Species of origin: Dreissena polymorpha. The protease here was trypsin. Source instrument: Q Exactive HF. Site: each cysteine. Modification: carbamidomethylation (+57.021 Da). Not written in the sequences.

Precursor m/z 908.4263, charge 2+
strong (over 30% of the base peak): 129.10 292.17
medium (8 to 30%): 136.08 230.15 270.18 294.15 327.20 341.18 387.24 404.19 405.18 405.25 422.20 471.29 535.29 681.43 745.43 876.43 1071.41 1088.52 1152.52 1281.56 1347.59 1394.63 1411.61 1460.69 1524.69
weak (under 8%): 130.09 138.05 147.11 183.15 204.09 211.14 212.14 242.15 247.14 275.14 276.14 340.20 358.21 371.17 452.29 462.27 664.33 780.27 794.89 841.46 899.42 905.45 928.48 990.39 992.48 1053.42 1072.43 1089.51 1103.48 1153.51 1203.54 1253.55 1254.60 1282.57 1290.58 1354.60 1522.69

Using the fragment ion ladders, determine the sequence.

Precursor (2+) at m/z 908.4263: neutral mass 1814.838 Da.

From the C-terminus, the y series, with water plus one proton (19.018) as its origin:
y1 147.11: +128.09 = K
y2 294.15: +147.04 = M(+15.99)
y3 422.20: +128.05 = Q
y4 535.29: +113.09 = L/I
y6 745.43: +210.14 = a gap that fits L/I + P (order open)
y7 905.45: +160.02 = C(+57.02)
y8 992.48: +87.03 = S
y9 1152.52: +160.04 = C(+57.02)
y11 1354.60: +202.08 = a gap that fits A + M, or T + T (order open)
y12 1411.61: +57.01 = G
y13 1524.69: +113.08 = L/I
Whole peptide (MH+) minus the last y ion: 291.16 = a gap that fits K + Y (order open)

b ladder from the N-terminus, baseline proton = 1.007:
b2 292.17: +291.16 = a gap that fits K + Y (order open)
b3 405.25: +113.08 = L/I
b4 462.27: +57.02 = G
b6 664.33: +202.06 = a gap that fits A + M, or D + S (order open)
b? 1071.41: +407.08 = a gap that this step does not resolve
b? 1281.56: +210.15 = a gap that fits L/I + P (order open)
b? 1394.63: +113.07 = L/I
b? 1522.69: +128.06 = Q
From the final b ion to the whole peptide (MH+ minus water): 275.14 = a gap that fits F + K, or F + Q, or K + M(+15.99) (order open)

Partial sequence: (291.16 Da)LG(202.06 Da)CSC(210.15 Da)LQM(ox)K. Each L may be isoleucine.

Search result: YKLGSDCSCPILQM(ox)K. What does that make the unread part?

Gap 291.16 -> YK (291.158)
Gap 202.06 -> SD (202.059)
Gap 210.15 -> PI (210.137)
The peptide's calculated mass is 1814.837 Da.

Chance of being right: 0.99
Ions assigned:
- y1-H2O, 129.10
- b2, 292.17
- y2, 294.15
- y6, 745.43
- b3, 405.25
- y13-CH4SO, 1460.69
- y12-CH4SO, 1347.59
- y6-CH4SO, 681.43
- parent-CH4SO²⁺, 876.43
- y4, 535.29
- y4-CH4SO, 471.29
- y3-NH3, 405.18
- y12, 1411.61
- y2-CH4SO, 230.15
- b12, 1394.63
- y13, 1524.69
- y3-H2O, 404.19
- b11, 1281.56
- b9, 1071.41
- Y immonium, 136.08
- y9-CH4SO, 1088.52
- y9, 1152.52
- b3-H2O, 387.24
- y3, 422.20
- y3-CH4SO, 358.21
- b6, 664.33
- b2-NH3, 275.14
- y8, 992.48
- y11-CH4SO, 1290.58
- y10-CH4SO, 1203.54
- y1-NH3, 130.09
- y2-H2O, 276.14
- y1, 147.11
- y11, 1354.60
- b13, 1522.69
- internal-PILQ, 452.29
- internal-PI-CO, 183.15
- y7, 905.45
- y7-CH4SO, 841.46
- parent-H2O²⁺, 899.42
- b4, 462.27
- internal-CPI, 371.17
- b9-H2O, 1053.42
- internal-PI, 211.14